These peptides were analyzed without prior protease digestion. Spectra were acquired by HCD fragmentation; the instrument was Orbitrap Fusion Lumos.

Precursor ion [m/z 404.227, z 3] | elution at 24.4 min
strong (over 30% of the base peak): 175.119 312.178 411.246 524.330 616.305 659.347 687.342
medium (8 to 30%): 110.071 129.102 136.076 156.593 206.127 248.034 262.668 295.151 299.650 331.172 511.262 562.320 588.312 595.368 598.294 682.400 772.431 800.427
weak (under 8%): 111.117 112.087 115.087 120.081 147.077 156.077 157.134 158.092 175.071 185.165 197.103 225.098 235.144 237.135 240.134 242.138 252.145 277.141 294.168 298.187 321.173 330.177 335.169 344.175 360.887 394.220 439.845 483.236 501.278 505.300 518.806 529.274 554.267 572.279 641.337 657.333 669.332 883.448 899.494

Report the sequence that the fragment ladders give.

Taking the precursor at m/z 404.227 with its charge of 3+, we get a neutral mass of 1209.659 Da.

y series (read from the C-terminus; start 19.018, water plus a proton):
y1 175.119: +156.101 = R
y2 312.178: +137.059 = H
y3 411.246: +99.068 = V
y4 524.330: +113.084 = L/I
y5 595.368: +71.038 = A
y6 682.400: +87.032 = S
Taking the last y ion from MH+ leaves 528.27 = a stretch that the mass alone does not identify

b series, N-terminal end first, starting from the mass of a proton (1.007):
b2 175.071: +174.064 = possibly A + C, or S + S
b3 331.172: +156.101 = R
b5 529.274: +198.102 = possibly P + T
b6 616.305: +87.031 = S
b7 687.342: +71.037 = A
b8 800.427: +113.085 = L/I
b9 899.494: +99.067 = V
Subtract the last b ion from the whole peptide (MH+, less water): 293.16 = possibly H + R

From these steps alone: [gap 174.064]R[gap 198.102]SALVHR. L stands for leucine or isoleucine, which have the same mass.

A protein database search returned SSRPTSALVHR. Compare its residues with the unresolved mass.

The gap of 174.064 is SS, calculated 174.064.
The gap of 198.102 is PT, calculated 198.100.
Total: 1209.658 Da calculated, 1209.659 Da from the precursor.

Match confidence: secure
Fragment assignments: 110.071 immonium H, 112.087 immonium R-NH3, 147.077 a2, 156.593 y2^2, 158.092 y1-NH3, 175.071 b2, 175.119 y1, 206.127 y3^2, 237.135 int VH, 262.668 y4^2, 294.168 y2-H2O, 295.151 y2-NH3, 298.187 y5^2, 299.650 b6-H2O^2, 312.178 y2, 331.172 b3, 335.169 b7-H2O^2, 344.175 b7^2, 394.220 y3-NH3, 411.246 y3, 501.278 a5, 511.262 b5-H2O, 518.806 y9^2, 524.330 y4, 529.274 b5, 562.320 y10^2, 588.312 a6, 595.368 y5, 598.294 b6-H2O, 616.305 b6, 659.347 a7, 669.332 b7-H2O, 682.400 y6, 687.342 b7, 772.431 a8, 800.427 b8, 899.494 b9